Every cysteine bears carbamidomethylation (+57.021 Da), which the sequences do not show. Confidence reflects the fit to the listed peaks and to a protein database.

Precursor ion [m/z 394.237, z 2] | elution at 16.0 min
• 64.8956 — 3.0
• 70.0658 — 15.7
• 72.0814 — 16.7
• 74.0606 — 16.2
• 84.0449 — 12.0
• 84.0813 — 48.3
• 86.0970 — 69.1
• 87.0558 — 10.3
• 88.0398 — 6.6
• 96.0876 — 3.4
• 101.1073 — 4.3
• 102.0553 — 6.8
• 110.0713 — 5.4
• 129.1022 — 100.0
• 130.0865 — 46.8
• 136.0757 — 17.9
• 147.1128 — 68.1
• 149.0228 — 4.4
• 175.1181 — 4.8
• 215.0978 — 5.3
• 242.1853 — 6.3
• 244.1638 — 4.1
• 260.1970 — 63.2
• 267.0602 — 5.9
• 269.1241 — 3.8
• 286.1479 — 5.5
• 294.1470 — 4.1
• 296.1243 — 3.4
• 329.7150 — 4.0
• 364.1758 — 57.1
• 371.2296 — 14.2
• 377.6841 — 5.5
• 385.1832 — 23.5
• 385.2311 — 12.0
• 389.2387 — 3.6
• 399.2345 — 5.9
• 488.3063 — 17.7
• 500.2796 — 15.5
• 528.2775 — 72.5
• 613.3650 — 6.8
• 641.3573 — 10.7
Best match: KNGVEIK
Confidence: 90%
Runners-up: n/a
Molecular formula: C34H62N10O11; Theoretical neutral mass: 786.4600 Da; Cleavages seen: 4 of 6; Protein's organism: Homo sapiens; Measured neutral mass: 786.459 Da
What each peak is: 72.0814: imm(V) | 84.0449: imm(E-H2O) | 84.0813: imm(K-NH3) | 86.0970: imm(L/I) | 87.0558: imm(N) | 101.1073: a1 | 102.0553: imm(E) | 129.1022: y1-H2O | 130.0865: y1-NH3 | 147.1128: y1 | 242.1853: y2-H2O | 260.1970: y2 | 371.2296: y3-H2O | 385.2311: precursor-H2O^2 | 389.2387: y3 | 399.2345: b4 | 488.3063: y4 | 500.2796: a5 | 528.2775: b5 | 613.3650: a6 | 641.3573: b6

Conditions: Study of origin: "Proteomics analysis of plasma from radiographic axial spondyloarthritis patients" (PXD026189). Source organism: Homo sapiens. Sample details: material: depleted plasma; treatment: adalimumab; clinical group: axial spondyloarthritis, responder. Digestion was done with trypsin. Instrument | Q Exactive HF.